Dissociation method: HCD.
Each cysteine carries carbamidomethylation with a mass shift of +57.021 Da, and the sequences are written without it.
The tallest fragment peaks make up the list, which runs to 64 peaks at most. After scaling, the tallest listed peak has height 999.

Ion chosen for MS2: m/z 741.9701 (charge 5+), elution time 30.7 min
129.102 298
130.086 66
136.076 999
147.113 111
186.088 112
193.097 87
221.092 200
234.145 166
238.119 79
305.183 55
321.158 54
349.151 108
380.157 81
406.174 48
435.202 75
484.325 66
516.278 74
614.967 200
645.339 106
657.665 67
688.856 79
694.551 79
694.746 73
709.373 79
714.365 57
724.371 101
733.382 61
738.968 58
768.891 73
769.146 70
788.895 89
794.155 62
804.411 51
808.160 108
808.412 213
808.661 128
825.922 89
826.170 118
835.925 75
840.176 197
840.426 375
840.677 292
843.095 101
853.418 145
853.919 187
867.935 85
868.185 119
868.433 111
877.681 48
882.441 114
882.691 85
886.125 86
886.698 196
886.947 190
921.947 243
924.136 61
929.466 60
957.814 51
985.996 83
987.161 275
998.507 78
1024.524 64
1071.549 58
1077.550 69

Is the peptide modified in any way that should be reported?
No modification to report.

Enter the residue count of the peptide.
The peptide is 36 residues long.

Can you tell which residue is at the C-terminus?
Lysine, written K.

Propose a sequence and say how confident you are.
  YGQGAGTLSTDKGESLGIKHEEAPGHRPTTNPNASK	confident

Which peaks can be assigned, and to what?
y1-H2O (129.10); y1-NH3 (130.09); Imm-Y (136.08); y1 (147.11); internal GQ (186.09); a2 (193.10); b2 (221.09); y2 (234.15); y3 (305.18); a3 (321.16); b3 (349.15); b4 (406.17); y5 (516.28); y17 3+ (614.97); y18 3+ (657.67); y13 2+ (688.86); y20 3+ (714.37); y14 2+ (724.37); y15 2+ (788.90); y24 3+ (843.10); y16 2+ (853.42); y16 2+ iso1 (853.92); b18 2+ (868.43); y17 2+ (921.95); y26 3+ (924.14); y9 (929.47); y27 3+ (957.81); y18 2+ (986.00); y29 3+ (1024.52)

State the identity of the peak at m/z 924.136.
That's y26 3+ at m/z 924.136, in other words the last 26 residues (DKGESLGIKHEEAPGHRPTTNPNASK), charge 3+.

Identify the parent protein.
Cysteine and glycine-rich protein 1 (CSRP1, P21291), residues 73 to 108.

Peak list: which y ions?
y1, y2, y3, y5, y9, y13, y14, y15, y16, y17, y18, y20, y24, y26, y27 and y29.